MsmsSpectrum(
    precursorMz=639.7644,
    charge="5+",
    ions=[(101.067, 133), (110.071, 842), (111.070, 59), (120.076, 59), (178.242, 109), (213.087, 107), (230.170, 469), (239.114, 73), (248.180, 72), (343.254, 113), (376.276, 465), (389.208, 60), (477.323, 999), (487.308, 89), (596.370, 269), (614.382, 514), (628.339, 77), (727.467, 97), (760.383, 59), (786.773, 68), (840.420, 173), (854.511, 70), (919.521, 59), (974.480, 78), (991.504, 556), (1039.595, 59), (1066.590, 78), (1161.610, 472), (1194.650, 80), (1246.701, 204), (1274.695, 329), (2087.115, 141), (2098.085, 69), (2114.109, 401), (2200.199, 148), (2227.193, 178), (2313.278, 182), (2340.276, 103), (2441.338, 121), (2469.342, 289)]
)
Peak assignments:
376.276: y1 +K[TMT6plex]
477.323: y2 +T
614.382: y3 +H
727.467: y4 +I
389.208: b4^2
991.504: b6 +VD
1161.610: b8 +IG
1274.695: b9 +I
2114.109: b17
2227.193: b18 +I
2340.276: b19 +L
596.370: y3-H2O
760.383: b4-NH3
974.480: b6-NH3
1246.701: a9
213.087: internal PD
239.114: internal HT
110.071: immonium H
230.170: whole tag
Possible sequences:
1. [TMT6plex]-FDREVDIGIPDATGRLEILQIHTK[TMT6plex]: 0.90
PTMs: a TMT 6/10/11-plex tag on the N-terminus and a TMT 6/10/11-plex tag on K24; Precursor mass error: -0.3 ppm; Share of listed intensity explained: 74%; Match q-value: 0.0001; Protein match: Transitional endoplasmic reticulum ATPase (VCP, P55072); Taxon: Homo sapiens; Observed mass: 3193.786 Da

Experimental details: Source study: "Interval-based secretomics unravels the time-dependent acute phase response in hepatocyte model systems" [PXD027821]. Organism: Homo sapiens. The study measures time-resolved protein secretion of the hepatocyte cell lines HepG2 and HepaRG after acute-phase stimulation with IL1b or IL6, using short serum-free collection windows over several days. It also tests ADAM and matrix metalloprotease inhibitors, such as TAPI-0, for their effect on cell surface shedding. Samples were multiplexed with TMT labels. Recorded for this sample: material: secretome (cell culture supernatant). The enzyme used for digestion was trypsin. Acquired on Q Exactive.